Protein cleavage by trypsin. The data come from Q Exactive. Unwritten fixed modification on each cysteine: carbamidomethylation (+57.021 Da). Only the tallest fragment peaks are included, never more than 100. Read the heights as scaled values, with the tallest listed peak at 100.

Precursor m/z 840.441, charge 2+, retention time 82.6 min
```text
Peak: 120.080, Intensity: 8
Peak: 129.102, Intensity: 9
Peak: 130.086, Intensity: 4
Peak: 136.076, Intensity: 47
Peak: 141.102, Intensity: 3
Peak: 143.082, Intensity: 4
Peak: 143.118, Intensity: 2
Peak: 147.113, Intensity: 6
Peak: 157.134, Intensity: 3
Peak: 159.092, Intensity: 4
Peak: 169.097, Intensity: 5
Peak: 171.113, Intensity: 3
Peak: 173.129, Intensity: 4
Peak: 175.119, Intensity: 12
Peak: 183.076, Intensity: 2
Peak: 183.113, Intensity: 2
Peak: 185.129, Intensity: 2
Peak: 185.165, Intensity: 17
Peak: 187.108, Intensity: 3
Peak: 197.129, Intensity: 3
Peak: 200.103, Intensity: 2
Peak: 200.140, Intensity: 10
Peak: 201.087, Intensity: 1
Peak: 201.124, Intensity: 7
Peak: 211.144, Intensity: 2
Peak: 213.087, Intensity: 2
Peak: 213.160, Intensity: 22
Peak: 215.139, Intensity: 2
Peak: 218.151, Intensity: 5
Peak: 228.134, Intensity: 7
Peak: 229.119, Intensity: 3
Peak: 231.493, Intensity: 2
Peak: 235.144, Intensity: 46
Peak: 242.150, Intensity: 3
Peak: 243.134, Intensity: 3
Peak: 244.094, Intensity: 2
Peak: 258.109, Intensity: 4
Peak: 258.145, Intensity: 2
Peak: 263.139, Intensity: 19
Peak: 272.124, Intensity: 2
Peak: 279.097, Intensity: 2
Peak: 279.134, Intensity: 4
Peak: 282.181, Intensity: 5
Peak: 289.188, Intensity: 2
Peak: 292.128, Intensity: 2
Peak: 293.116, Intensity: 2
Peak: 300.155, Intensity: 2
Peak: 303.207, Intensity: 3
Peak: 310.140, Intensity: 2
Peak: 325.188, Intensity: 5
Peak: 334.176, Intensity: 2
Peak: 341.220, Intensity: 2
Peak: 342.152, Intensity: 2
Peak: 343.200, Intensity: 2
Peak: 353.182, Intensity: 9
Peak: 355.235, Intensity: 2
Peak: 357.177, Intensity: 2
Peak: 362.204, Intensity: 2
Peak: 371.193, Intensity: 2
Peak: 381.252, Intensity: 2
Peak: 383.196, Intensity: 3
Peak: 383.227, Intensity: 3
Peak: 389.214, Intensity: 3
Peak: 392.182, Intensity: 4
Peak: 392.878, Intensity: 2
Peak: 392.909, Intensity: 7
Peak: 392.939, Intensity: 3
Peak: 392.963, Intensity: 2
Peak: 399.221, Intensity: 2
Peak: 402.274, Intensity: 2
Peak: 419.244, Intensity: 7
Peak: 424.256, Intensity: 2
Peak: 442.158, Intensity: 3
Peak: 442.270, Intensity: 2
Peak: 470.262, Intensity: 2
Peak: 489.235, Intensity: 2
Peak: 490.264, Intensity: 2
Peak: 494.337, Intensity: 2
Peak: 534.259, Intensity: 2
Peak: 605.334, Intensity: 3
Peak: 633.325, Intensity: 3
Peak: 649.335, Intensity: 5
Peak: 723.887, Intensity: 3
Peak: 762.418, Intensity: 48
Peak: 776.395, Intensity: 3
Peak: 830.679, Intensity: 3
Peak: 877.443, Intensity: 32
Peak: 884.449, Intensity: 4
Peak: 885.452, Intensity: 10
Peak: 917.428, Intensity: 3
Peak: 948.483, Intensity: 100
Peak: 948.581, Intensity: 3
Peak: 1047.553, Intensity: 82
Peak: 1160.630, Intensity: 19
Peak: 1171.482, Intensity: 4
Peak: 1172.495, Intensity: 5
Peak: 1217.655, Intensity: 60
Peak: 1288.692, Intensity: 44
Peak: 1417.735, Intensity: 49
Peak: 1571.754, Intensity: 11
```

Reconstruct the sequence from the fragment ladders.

Since the precursor at m/z 840.441 has charge 2+, its neutral mass is 1678.867 Da.

y ions in order from the C-terminus, measured from water plus a proton (19.018):
y1 175.119: +156.101 = R
y3 419.244: +244.125 = a mass that would fit F + P, or L/I + M
y5 649.335: +230.091 = a mass that would fit E + T, or M + V
y6 762.418: +113.083 = L/I
y7 877.443: +115.025 = D
y8 948.483: +71.040 = A
y9 1047.553: +99.070 = V
y10 1160.630: +113.077 = L/I
y11 1217.655: +57.025 = G
y12 1288.692: +71.037 = A
y13 1417.735: +129.043 = E
Gap between the last y ion and the whole peptide (MH+): 262.14 = a mass that would fit V + Y

b ions read from the N-terminal end; the starting point is a proton (1.007):
b2 263.139: +262.132 = a mass that would fit V + Y
b3 392.182: +129.043 = E
b? 633.325: +241.143 = a mass that would fit L/I + Q

Result: [262.132 Da]EAGLVADL[230.091 Da][244.125 Da]R, incomplete where a mass is shown. L stands for leucine or isoleucine, which have the same mass.

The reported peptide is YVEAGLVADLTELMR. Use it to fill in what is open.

262.132 Da is YV, whose residues add up to 262.132.
230.091 Da is TE, whose residues add up to 230.090.
244.125 Da is LM, whose residues add up to 244.125.
Total: 1678.860 Da calculated, 1678.867 Da from the precursor.

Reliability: almost certain
Fragment assignments: 136.08 = Imm-Y, 143.12 = internal GL-CO, 171.11 = internal GL, 175.12 = y_1, 183.08 = internal EA-H2O, 185.17 = internal LV-CO, 197.13 = internal LT-H2O, 201.09 = internal EA, 201.12 = internal VE-CO, 213.16 = internal LV, 215.14 = internal LT, 229.12 = internal VE, 235.14 = a_2, 242.15 = internal AGL, 243.13 = internal EL, 258.11 = internal EAG, 263.14 = b_2, 300.16 = internal VEA, 341.22 = internal AGLV, 357.18 = internal VEAG, 371.19 = internal EAGL, 392.18 = b_3, 399.22 = internal LVAD, 419.24 = y_3, 605.33 = a_6, 633.33 = b_6, 649.34 = y_5, 762.42 = y_6, 877.44 = y_7, 948.48 = y_8, 1047.55 = y_9, 1160.63 = y_10, 1217.66 = y_11, 1288.69 = y_12, 1417.74 = y_13